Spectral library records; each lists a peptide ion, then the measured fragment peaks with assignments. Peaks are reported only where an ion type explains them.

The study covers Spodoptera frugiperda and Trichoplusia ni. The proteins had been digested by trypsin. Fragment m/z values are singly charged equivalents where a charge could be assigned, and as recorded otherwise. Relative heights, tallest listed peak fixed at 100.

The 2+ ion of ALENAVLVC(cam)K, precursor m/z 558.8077
(129.102 17.91) y(1)-H2O
(130.086 12.30) y(1)-NH3
(133.043 6.93) immonium C(cam)
(147.113 22.01) y(1)
(157.134 100.00) a(2)
(185.129 35.13) b(2)
(284.197 5.32) internal AVL
(285.156 14.07) internal NAV
(289.133 7.11) y(2)-H2O
(290.116 4.84) y(2)-NH3
(297.119 8.39) internal ENA-H2O
(307.143 65.16) y(2)
(314.170 3.16) b(3)
(315.130 9.74) internal ENA
(373.191 3.78) internal LVC(cam)
(398.240 8.34) internal NAVL
(406.212 27.55) y(3)
(414.197 6.64) internal ENAV
(428.214 2.94) b(4)
(519.297 30.27) y(4)
(618.364 14.68) y(5)
(689.402 9.95) y(6)
(786.419 1.74) y(7)-NH3
(803.443 12.65) y(7)
(914.477 1.84) y(8)-H2O
(915.467 3.53) y(8)-NH3
(932.487 12.71) y(8)
Conf.: 0.99

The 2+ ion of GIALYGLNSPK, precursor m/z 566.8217
(136.076 5.47) immonium Y
(143.118 38.01) a(2)
(147.113 1.54) y(1)
(157.134 9.76) internal IA-CO
(171.113 29.35) b(2)
(185.129 4.99) internal IA
(221.092 1.23) internal YG
(226.155 2.05) y(2)-H2O
(242.150 44.58) b(3)
(244.166 10.68) y(2)
(249.160 3.32) internal LY-CO
(277.156 1.37) internal LY
(327.240 4.63) a(4)
(331.199 7.30) y(3)
(334.177 2.62) internal LYG
(355.235 4.78) b(4)
(372.188 1.08) internal GLNS
(405.214 4.49) internal ALYG
(428.217 1.56) y(4)-NH3
(445.240 7.82) y(4)
(557.814 1.99) parent-H2O++
(558.324 7.11) y(5)
(597.337 1.42) y(6)-H2O
(598.321 1.53) y(6)-NH3
(615.347 50.73) y(6)
(760.399 2.88) y(7)-H2O
(761.388 5.48) y(7)-NH3
(778.410 100.00) y(7)
(874.469 1.85) y(8)-NH3
(891.493 32.15) y(8)
(944.522 1.50) y(9)-H2O
(945.508 3.73) y(9)-NH3
(962.532 48.66) y(9)
Conf.: 0.99